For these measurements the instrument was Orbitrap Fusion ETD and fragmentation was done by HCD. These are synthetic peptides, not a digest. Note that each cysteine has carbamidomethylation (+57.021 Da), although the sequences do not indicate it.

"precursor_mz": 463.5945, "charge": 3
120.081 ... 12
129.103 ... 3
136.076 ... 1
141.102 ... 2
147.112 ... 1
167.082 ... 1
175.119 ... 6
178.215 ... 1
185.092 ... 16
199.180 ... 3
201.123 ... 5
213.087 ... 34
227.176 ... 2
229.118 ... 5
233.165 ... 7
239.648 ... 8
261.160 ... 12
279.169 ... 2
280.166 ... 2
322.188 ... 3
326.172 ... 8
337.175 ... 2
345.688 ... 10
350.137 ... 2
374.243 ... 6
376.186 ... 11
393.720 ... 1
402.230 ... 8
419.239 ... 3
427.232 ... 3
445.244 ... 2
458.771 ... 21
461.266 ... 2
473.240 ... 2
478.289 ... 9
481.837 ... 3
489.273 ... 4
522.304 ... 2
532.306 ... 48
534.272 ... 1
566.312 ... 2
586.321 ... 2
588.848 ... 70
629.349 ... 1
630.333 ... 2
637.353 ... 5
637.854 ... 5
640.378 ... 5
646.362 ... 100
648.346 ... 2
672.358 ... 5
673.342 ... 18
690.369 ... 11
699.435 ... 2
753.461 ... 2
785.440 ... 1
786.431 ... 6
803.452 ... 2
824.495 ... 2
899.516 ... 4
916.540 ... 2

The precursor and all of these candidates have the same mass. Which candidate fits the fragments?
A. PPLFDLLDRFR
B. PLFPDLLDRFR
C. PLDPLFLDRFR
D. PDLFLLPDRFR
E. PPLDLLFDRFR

Candidate D, PDLFLLPDRFR. The number of matched b and y ions is 5 for A, 5 for B, 8 for C, 17 for D and 6 for E.

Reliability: near certain, 99%
Marked peaks: 646.36 = y10 2+, 588.85 = y9 2+, 532.31 = y8 2+, 213.09 = b2, 458.77 = y7 2+, 673.34 = y5-NH3, 185.09 = a2, 261.16 = internal LF, 120.08 = imm(F), 376.19 = internal DLF, 690.37 = y5, 345.69 = y5 2+, 478.29 = y3, 239.65 = y3 2+, 402.23 = y6 2+, 326.17 = b3, 233.17 = internal LF-CO, 786.43 = y6-NH3, 374.24 = internal LFL, 175.12 = y1, 201.12 = internal DL-CO, 637.35 = y10-H2O 2+, 637.85 = y10-NH3 2+, 229.12 = internal DL, 672.36 = y5-H2O, 489.27 = internal DLFL, 899.52 = y7-NH3, 199.18 = internal LL-CO, 322.19 = y2, 803.45 = y6, 473.24 = b4, 337.18 = y5-NH3 2+, 461.27 = y3-NH3, 916.54 = y7, 445.24 = a4, 227.18 = internal LL, 586.32 = b5, 785.44 = y6-H2O, 393.72 = y6-NH3 2+